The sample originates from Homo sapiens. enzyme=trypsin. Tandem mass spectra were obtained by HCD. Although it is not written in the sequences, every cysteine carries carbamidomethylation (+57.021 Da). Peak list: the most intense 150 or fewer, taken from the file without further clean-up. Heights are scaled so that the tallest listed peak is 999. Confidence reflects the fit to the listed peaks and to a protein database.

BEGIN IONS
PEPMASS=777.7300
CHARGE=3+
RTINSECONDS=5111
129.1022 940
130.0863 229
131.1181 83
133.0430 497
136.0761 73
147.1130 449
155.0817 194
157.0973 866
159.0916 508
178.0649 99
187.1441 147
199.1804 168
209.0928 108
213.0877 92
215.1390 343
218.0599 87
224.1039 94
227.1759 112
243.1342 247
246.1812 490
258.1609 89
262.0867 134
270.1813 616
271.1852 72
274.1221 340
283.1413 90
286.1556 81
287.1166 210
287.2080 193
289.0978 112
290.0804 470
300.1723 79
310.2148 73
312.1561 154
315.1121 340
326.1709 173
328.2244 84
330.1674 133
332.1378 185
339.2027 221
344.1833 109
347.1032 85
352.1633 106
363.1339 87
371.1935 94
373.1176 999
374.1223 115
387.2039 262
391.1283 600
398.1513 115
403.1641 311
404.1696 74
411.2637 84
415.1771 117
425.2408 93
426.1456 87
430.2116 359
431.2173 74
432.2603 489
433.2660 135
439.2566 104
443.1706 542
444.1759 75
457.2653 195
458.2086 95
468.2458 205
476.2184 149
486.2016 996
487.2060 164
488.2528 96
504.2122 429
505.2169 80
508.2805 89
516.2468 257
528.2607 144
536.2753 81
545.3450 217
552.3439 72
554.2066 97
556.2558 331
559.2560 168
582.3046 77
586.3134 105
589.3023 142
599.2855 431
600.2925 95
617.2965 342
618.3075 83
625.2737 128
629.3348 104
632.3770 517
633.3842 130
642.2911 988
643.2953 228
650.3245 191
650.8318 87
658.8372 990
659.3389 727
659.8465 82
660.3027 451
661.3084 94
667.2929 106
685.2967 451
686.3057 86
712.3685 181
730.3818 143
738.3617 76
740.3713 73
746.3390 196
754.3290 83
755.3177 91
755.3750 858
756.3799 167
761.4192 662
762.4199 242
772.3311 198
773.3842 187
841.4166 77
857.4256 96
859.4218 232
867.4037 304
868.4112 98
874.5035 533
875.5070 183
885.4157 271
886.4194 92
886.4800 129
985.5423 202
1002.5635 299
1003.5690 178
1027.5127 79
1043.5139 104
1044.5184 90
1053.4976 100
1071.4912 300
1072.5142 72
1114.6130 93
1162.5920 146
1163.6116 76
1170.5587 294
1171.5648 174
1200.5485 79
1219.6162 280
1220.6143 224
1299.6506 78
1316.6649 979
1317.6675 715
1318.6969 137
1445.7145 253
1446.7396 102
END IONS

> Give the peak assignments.
147.1130: y1 +K | 246.1812: y2 +V | 432.2603: y3 +W | 545.3450: y4 +L | 632.3770: y5 +S | 761.4192: y6 +E | 874.5035: y7 +L | 1002.5635: y8 +Q | 1162.5920: y9 +C | 1219.6162: y10 +G | 1316.6649: y11 +P | 658.8372: y11++ | 1445.7145: y12 +E | 157.0973: b1 +[Carbamyl]-L | 270.1813: b2 +L | 430.2116: b3 +C | 559.2560: b4 +E | 660.3027: b5 +T | 773.3842: b6 +L | 130.0863: y1-NH3 | 985.5423: y8-NH3 | 1299.6506: y11-NH3 | 650.3245: y11-NH3++ | 642.2911: b5-H2O | 755.3750: b6-H2O | 129.1022: a1 | 155.0817: internal-PG | 187.1441: internal-TL-CO | 199.1804: internal-LL-CO | 215.1390: internal-TL | 218.0599: internal-GC | 227.1759: internal-LL | 243.1342: internal-LE | 258.1609: internal-WV-CO | 262.0867: internal-CE-CO | 274.1221: internal-LC | 286.1556: internal-WV | 289.0978: internal-CQ | 290.0804: internal-CE | 300.1723: internal-LW | 310.2148: internal-TLL-H2O | 312.1561: internal-LES-H2O | 315.1121: internal-PGC | 326.1709: internal-ETL-H2O | 328.2244: internal-TLL | 330.1674: internal-LES | 344.1833: internal-ETL | 371.1935: internal-QLE | 373.1176: internal-CET-H2O | 387.2039: internal-SLW | 391.1283: internal-CET | 403.1641: internal-LCE | 443.1706: internal-PGCQ | 457.2653: internal-ETLL | 504.2122: internal-LCET | 516.2468: internal-ESLW | 556.2558: internal-PGCQL | 685.2967: internal-PGCQLE | 133.0430: immonium C(cam) | 159.0916: immonium W | 271.1852: b2 iso1 | 374.1223: internal-CET-H2O iso1 | 404.1696: internal-LCE iso1 | 431.2173: b3 iso1 | 433.2660: y3 iso1 | 444.1759: internal-PGCQ iso1 | 505.2169: internal-LCET iso1 | 633.3842: y5 iso1 | 643.2953: b5-H2O iso1 | 650.8318: y11-NH3++ iso1 | 659.3389: y11++ iso1 | 659.8465: y11++ iso2 | 661.3084: b5 iso1 | 686.3057: internal-PGCQLE iso1 | 756.3799: b6-H2O iso1 | 762.4199: y6 iso1 | 875.5070: y7 iso1 | 1003.5690: y8 iso1 | 1220.6143: y10 iso1 | 1317.6675: y11 iso1

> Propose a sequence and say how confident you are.
[Carbamyl]-LLCETLLEPGCQLESLWVK, probability 99%